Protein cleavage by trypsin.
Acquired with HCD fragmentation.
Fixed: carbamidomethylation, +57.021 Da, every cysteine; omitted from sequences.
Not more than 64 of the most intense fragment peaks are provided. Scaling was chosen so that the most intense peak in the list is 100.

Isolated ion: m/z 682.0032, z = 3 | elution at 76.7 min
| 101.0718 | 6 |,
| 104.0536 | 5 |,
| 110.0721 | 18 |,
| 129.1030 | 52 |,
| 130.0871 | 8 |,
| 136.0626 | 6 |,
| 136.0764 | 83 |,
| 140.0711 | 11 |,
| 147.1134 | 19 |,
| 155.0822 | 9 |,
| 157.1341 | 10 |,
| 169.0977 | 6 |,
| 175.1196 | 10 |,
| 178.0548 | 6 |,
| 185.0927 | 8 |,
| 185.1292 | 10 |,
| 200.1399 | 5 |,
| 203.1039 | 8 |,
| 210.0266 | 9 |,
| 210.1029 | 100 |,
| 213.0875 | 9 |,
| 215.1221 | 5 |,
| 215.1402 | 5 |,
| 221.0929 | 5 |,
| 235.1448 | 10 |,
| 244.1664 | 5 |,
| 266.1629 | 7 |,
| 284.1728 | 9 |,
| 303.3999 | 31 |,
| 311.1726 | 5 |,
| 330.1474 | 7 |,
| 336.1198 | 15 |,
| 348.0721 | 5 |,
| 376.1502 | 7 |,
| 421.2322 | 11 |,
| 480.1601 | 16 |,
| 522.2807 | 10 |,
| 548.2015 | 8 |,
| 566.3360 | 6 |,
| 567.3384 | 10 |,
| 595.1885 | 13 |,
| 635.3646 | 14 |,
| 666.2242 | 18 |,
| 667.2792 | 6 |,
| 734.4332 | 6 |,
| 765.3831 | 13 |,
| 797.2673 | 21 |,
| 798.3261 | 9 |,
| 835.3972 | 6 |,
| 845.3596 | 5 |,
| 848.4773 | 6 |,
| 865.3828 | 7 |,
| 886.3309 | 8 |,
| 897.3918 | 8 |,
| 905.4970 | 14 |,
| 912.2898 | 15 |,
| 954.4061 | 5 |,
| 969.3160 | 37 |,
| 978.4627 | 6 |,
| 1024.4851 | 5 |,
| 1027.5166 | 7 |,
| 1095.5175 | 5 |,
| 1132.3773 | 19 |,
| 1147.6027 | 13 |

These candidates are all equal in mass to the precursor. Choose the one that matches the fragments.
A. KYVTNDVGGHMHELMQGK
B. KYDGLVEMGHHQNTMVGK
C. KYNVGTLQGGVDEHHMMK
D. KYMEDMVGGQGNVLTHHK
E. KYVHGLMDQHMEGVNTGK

Best fit: D
b and y ions with a match: 1 for A, 1 for B, 1 for C, 13 for D and 2 for E.

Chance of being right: 0.90
Assigned peaks:
m/z 101.0718: imm. Q
m/z 104.0536: imm. M
m/z 110.0721: imm. H
m/z 129.1030: y1-H2O
m/z 130.0871: y1-NH3
m/z 136.0764: imm. Y
m/z 147.1134: y1
m/z 203.1039: b3-H2O++
m/z 266.1629: y2-H2O
m/z 284.1728: y2
m/z 421.2322: y3
m/z 522.2807: y4
m/z 635.3646: y5
m/z 667.2792: b5
m/z 734.4332: y6
m/z 798.3261: b6
m/z 848.4773: y7
m/z 897.3918: b7
m/z 905.4970: y8
m/z 954.4061: b8
m/z 1147.6027: y11